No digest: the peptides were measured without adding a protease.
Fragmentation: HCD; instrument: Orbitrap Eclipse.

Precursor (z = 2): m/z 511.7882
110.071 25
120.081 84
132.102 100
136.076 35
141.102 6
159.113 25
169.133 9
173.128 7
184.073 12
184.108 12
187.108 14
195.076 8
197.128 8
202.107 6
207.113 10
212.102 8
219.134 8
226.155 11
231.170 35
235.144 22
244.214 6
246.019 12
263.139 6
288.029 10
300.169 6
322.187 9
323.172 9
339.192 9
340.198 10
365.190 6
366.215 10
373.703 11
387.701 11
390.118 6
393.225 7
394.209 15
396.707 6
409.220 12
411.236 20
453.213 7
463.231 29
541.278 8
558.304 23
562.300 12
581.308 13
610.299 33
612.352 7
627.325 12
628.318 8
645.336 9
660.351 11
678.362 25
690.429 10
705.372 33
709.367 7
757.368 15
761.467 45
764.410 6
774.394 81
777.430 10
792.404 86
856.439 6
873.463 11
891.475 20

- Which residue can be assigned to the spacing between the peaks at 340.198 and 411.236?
  The gap equals 71.038 and corresponds to alanine (A), which has a residue mass of 71.037.

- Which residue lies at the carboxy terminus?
  Leucine or isoleucine [L/I].

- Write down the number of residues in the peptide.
  9 residues long.

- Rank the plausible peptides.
  NPKAFFSVL
Certainty: 99%
Close rivals: n/a

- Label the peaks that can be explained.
  imm F = 120.081 | y1 = 132.102 | internal SV-CO = 159.113 | a2 = 184.108 | internal SV = 187.108 | b2-NH3 = 195.076 | b2 = 212.102 | internal PK = 226.155 | y2 = 231.170 | b3-H2O = 322.187 | b3-NH3 = 323.172 | b3 = 340.198 | b7-H2O++ = 387.701 | b4-H2O = 393.225 | b4-NH3 = 394.209 | b7++ = 396.707 | b4 = 411.236 | internal AFFS = 453.213 | b5-NH3 = 541.278 | b5 = 558.304 | internal PKAFFS = 678.362 | b6 = 705.372 | a7 = 764.410 | b7-H2O = 774.394 | b7 = 792.404 | b8-H2O = 873.463 | b8 = 891.475